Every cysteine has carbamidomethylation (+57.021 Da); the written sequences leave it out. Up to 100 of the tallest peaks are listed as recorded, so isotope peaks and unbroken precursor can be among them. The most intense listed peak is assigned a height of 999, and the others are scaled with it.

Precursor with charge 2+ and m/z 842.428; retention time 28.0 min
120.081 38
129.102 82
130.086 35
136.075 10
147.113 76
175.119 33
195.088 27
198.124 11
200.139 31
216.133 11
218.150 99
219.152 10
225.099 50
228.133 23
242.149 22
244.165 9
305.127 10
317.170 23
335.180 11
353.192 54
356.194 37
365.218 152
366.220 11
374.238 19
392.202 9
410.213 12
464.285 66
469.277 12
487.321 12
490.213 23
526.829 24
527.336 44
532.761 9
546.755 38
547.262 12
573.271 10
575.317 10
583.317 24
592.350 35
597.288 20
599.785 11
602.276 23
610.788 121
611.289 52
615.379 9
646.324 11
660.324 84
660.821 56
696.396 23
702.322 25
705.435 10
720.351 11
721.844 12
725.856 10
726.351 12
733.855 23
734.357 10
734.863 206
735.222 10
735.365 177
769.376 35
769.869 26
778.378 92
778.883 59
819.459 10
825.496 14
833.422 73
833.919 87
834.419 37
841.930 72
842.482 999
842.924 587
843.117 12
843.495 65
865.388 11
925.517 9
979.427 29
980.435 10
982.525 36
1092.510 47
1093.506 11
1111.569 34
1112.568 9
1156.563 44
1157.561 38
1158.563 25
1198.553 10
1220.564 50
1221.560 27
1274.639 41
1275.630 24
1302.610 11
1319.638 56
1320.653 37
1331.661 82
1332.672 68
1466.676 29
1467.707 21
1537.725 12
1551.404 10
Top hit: KSHGYEYNIQVFAK
Estimated confidence: near certain
Lower-ranked matches: -
Elemental formula: C78H114N20O22; Monoisotopic mass: 1682.8417 Da; Explained intensity: 54%; Backbone bonds with an ion: 13 of 13; Measured neutral mass: 1682.841 Da
Peak annotations:
* 147.113 = y1
* 218.150 = y2
* 365.218 = y3
* 464.285 = y4
* 592.350 = y5
* 705.435 = y6
* 819.459 = y7
* 982.525 = y8
* 1111.569 = y9
* 1274.639 = y10
* 1331.661 = y11
* 734.863 = y12^2
* 778.378 = y13^2
* 216.133 = b2
* 353.192 = b3
* 410.213 = b4
* 573.271 = b5
* 702.322 = b6
* 865.388 = b7
* 979.427 = b8
* 490.213 = b8^2
* 1092.510 = b9
* 546.755 = b9^2
* 1220.564 = b10
* 610.788 = b10^2
* 1319.638 = b11
* 660.324 = b11^2
* 733.855 = b12^2
* 1537.725 = b13
* 769.376 = b13^2
* 129.102 = y1-18
* 130.086 = y1-17
* 200.139 = y2-18
* 575.317 = y5-17
* 725.856 = y12-18^2
* 726.351 = y12-17^2
* 198.124 = b2-18
* 335.180 = b3-18
* 392.202 = b4-18
* 602.276 = b10-17^2
* 1302.610 = b11-17
* 833.422 = prec-18^2
* 833.919 = prec-17^2
* 195.088 = internal-HG
* 225.099 = internal-SH
* 228.133 = internal-NI
* 242.149 = internal-IQ
* 356.194 = internal-NIQ
* 120.081 = immonium F
* 136.075 = immonium Y
* 219.152 = y2+i
* 366.220 = y3+i
* 547.262 = b9^2+i
* 611.289 = b10^2+i
* 660.821 = b11^2+i
* 734.357 = b12^2+i
* 735.365 = y12^2+i
* 778.883 = y13^2+i
* 834.419 = prec-17^2+i
* 980.435 = b8+i
* 1093.506 = b9+i
* 1112.568 = y9+i
* 1221.560 = b10+i
* 1332.672 = y11+i

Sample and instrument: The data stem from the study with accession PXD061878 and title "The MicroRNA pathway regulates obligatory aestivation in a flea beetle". The material is from Psylliodes chrysocephalus. Sample details: material: whole body, adult females (pool of 4). Digestion enzyme: trypsin. Fragmentation by HCD; spectra measured on Q Exactive.